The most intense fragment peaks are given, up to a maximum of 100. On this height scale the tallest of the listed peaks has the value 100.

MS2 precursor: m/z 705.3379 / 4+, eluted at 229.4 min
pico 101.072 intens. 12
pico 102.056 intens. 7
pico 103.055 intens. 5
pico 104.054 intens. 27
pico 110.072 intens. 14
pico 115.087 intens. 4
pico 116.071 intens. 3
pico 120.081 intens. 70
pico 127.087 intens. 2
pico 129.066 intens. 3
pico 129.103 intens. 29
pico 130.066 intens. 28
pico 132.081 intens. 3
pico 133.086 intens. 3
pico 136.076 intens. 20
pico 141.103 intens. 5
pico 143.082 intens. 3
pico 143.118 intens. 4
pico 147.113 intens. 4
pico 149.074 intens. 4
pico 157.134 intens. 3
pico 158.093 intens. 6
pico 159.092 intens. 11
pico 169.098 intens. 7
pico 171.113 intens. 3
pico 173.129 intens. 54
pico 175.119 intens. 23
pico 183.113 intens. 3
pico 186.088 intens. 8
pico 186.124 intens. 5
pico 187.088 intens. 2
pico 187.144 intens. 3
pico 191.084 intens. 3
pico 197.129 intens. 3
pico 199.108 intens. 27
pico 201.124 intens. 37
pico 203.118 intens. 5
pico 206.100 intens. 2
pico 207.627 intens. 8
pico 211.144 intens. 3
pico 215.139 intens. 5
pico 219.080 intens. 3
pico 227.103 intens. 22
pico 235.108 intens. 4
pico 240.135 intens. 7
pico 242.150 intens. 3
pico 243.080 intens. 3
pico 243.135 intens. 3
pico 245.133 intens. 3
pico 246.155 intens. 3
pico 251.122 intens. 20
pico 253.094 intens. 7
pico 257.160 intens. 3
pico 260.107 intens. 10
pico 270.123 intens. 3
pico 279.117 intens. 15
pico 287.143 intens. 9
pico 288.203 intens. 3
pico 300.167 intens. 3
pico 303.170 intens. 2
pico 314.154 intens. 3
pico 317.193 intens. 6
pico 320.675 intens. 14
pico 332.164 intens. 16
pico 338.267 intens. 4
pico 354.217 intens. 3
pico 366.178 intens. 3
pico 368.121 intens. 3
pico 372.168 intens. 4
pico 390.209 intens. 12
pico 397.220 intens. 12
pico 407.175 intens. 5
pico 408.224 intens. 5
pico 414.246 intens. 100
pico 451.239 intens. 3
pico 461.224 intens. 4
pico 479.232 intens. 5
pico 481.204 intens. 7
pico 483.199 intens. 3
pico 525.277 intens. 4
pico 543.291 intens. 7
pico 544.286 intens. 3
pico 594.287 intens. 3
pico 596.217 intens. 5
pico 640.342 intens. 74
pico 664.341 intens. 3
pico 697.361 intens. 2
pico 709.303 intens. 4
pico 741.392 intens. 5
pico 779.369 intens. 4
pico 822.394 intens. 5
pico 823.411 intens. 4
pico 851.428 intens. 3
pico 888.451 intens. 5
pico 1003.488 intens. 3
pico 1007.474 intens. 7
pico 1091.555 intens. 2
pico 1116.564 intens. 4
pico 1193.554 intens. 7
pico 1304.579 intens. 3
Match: SLMFMQWGQLLDHDLDFTPEPAAR (prob. 99%)
Modifications: none
Formula: C127H188N32O37S2
Error: -1.1 ppm
Matched intensity: 74%
Cleavages seen: 13 of 23
Organism: Homo sapiens
Observed mass: 2817.322 Da
Order taken from the database: S1-L2, M5-D14
Fragment matches: {"101.072": "imm(Q)", "102.056": "imm(E)", "104.054": "imm(M)", "110.072": "imm(H)", "115.087": "internal-AA-28", "120.081": "imm(F)", "141.103": "internal-PA-28", "143.082": "internal-AA", "158.093": "y1-17", "159.092": "imm(W)", "169.098": "internal-PA", "171.113": "internal-TP-28", "173.129": "a2", "175.119": "y1", "183.113": "b2-18", "186.088": "internal-GQ", "199.108": "internal-TP", "201.124": "b2", "207.627": "y4^2", "227.103": "internal-PE", "240.135": "internal-PAA", "242.150": "internal-QL", "245.133": "internal-LM", "246.155": "y2", "251.122": "internal-MF-28", "253.094": "internal-DH", "260.107": "internal-MQ", "279.117": "internal-MF", "300.167": "y3-17", "314.154": "b3-18", "317.193": "y3", "320.675": "y6^2", "332.164": "b3", "366.178": "internal-LDH", "368.121": "internal-DHD", "372.168": "internal-QWG", "397.220": "y4-17", "407.175": "internal-FMQ", "414.246": "y4", "451.239": "a4", "461.224": "b4-18", "479.232": "b4", "481.204": "internal-LDHD", "525.277": "y5-18", "543.291": "y5", "640.342": "y6", "741.392": "y7", "888.451": "y8", "1003.488": "y9", "1116.564": "y10"}

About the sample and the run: The sample was taken from Homo sapiens. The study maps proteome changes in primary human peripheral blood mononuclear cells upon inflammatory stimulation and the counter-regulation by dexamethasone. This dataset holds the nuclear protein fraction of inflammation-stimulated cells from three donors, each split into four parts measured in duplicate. Protein digestion was performed with trypsin. Fragmentation by HCD.